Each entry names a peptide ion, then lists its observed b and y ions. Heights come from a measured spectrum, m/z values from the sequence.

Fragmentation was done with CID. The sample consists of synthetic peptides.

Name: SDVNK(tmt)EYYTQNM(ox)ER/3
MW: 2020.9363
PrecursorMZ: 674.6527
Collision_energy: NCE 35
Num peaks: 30
226.1021 2 y3(2+)
302.1347 10 b3
304.1616 10 y2
347.1529 2 y5(2+)
387.2214 40 b5(2+)
397.6767 10 y6(2+)
416.1776 10 b4
451.1969 40 y3
479.2084 38 y7(2+)
533.2744 83 b7(2+)
560.7401 50 y8(2+)
565.2399 58 y4
614.8060 71 b8(2+)
625.2614 15 y9(2+)
693.2985 40 y5
729.3591 40 b10(2+)
773.4355 8 b5
786.3806 8 b11(2+)
794.3461 92 y6
803.8903 4 y10(2+)
859.8983 17 b12(2+)
860.9117 40 y11(2+)
902.4781 29 b6
910.4459 8 y12(2+)
924.4196 8 b13(2+)
957.4095 100 y7
1065.5414 19 b7
1120.4728 44 y8
1228.6047 4 b8
1249.5154 15 y9

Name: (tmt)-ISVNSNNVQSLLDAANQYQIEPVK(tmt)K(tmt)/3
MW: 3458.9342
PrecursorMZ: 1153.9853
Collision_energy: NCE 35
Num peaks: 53
343.2543 5 b1
367.2704 5 y2(2+)
376.2757 10 y1
430.2863 7 b2
465.3311 32 y4(2+)
529.3547 32 b3
529.8524 5 y5(2+)
586.3943 8 y6(2+)
643.3976 13 b4
650.4236 10 y7(2+)
730.4297 5 b5
731.9553 12 y8(2+)
733.5336 17 y2
795.9846 6 y9(2+)
832.6021 4 y3
844.4726 14 b6
853.0061 22 y10(2+)
888.5247 8 y11(2+)
924.0432 42 y12(2+)
929.6548 100 y4
958.5155 20 b7
981.5566 11 y13(2+)
1038.0988 12 y14(2+)
1057.5840 46 b8
1058.6974 69 y5
1094.6407 7 y15(2+)
1138.1567 8 y16(2+)
1171.7815 29 y6
1185.6425 33 b9
1202.1860 11 y17(2+)
1251.7202 4 y18(2+)
1272.6746 14 b10
1299.8401 22 y7
1308.7417 3 y19(2+)
1365.7632 4 y20(2+)
1385.7587 17 b11
1409.2792 7 y21(2+)
1462.9033 26 y8
1466.3007 14 y22(2+)
1498.8427 24 b12
1515.8348 7 y23(2+)
1542.8401 26 b24(2+)
1559.3508 23 y24(2+)
1590.9619 8 y9
1613.8696 42 b13
1684.9067 14 b14
1705.0049 13 y10
1755.9438 20 b15
1776.0420 6 y11
1847.0791 4 y12
1869.9868 7 b16
1962.1061 5 y13
1998.0453 6 b17

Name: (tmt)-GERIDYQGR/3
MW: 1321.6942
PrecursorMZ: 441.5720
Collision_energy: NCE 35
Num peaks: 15
175.1190 13 y1
232.1404 6 y2
287.1917 18 b1
343.2133 6 b4(2+)
360.1990 8 y3
376.1903 3 y6(2+)
400.7268 100 b5(2+)
416.2343 15 b2
454.2408 10 y7(2+)
482.2585 6 b6(2+)
523.2623 66 y4
546.2878 14 b7(2+)
574.7985 28 b8(2+)
638.2892 13 y5
751.3734 4 y6

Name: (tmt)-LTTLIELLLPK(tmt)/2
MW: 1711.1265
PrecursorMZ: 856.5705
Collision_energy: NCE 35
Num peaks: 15
376.2757 28 y1
473.3285 100 y2
545.3496 6 b3
584.3994 11 y8(2+)
586.4125 33 y3
658.4337 22 b4
699.4966 22 y4
771.5178 50 b5
812.5807 78 y5
900.5604 28 b6
941.6233 17 y6
1013.6444 33 b7
1054.7074 17 y7
1126.7285 50 b8
1239.8125 50 b9

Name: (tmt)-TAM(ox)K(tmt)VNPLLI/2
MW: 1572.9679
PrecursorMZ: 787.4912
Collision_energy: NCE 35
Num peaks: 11
331.2179 1 b1
455.3228 3 y4
503.3120 3 b5(2+)
560.3334 19 b6(2+)
569.3657 2 y5
608.8599 7 b7(2+)
665.4019 65 b8(2+)
721.9439 100 b9(2+)
1005.6167 4 b5
1119.6597 7 b6
1243.7645 1 y9

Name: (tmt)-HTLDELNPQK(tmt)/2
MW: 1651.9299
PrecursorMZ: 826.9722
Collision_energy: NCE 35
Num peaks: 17
367.2291 17 b1
376.2757 23 y1
468.2768 11 b2
469.7609 3 b6(2+)
504.3343 5 y2
581.3608 13 b3
601.3871 100 y3
696.3878 97 b4
715.4300 30 y4
938.5145 22 b6
957.5566 62 y6
1052.5574 59 b7
1072.5836 20 y7
1149.6101 1 b8
1185.6677 14 y8
1277.6687 9 b9
1286.7153 26 y9

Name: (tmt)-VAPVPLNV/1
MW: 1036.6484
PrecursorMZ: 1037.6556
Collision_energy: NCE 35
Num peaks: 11
329.2386 14 b1
400.2757 41 b2
442.2660 41 y4
497.3285 14 b3
541.3344 1 y5
596.3969 100 b4
638.3872 19 y6
693.4497 2 b5
709.4243 15 y7
806.5338 13 b6
920.5767 8 b7

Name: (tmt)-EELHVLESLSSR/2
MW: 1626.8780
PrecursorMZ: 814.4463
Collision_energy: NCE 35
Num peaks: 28
349.1830 6 y3
359.2128 30 b1
462.2671 9 y4
475.7791 10 b6(2+)
488.2554 100 b2
514.2802 19 y9(2+)
540.3004 29 b7(2+)
549.2991 80 y5
583.8163 24 b8(2+)
601.3395 65 b3
635.3435 1 y11(2+)
640.3584 1 b9(2+)
678.3417 30 y6
683.8744 3 b10(2+)
727.3904 5 b11(2+)
738.3984 99 b4
791.4258 89 y7
837.4668 62 b5
890.4942 54 y8
950.5508 40 b6
1027.5531 91 y9
1079.5934 54 b7
1140.6372 60 y10
1166.6255 4 b8
1269.6797 32 y11
1279.7096 3 b9
1366.7416 3 b10
1453.7736 8 b11

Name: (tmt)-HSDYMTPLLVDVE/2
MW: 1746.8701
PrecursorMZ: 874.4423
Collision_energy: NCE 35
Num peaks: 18
461.2242 2 y4
482.7234 2 b6(2+)
531.2498 3 b7(2+)
569.2881 2 b3
574.3083 8 y5
587.7919 39 b8(2+)
644.3339 45 b9(2+)
693.8681 25 b10(2+)
732.3514 2 b4
751.3815 100 b11(2+)
784.4451 12 y7
800.9158 19 b12(2+)
863.3919 5 b5
964.4396 33 b6
1174.5764 8 b8
1287.6605 9 b9
1386.7289 4 b10
1501.7559 1 b11

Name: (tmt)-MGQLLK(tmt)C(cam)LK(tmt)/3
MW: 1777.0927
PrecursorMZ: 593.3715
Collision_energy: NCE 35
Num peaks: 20
361.2107 14 b1
376.2757 25 y1
418.2321 5 b2
489.3598 17 y2
503.8278 24 y4(2+)
546.2907 18 b3
560.3698 19 y5(2+)
565.3620 37 b6(2+)
616.9119 23 y6(2+)
645.3773 29 b7(2+)
649.3904 34 y3
659.3748 20 b4
680.9412 8 y7(2+)
701.9194 16 b8(2+)
709.4519 100 y8(2+)
772.4589 17 b5
1006.6483 8 y4
1119.7324 2 y5
1129.7168 2 b6
1232.8165 2 y6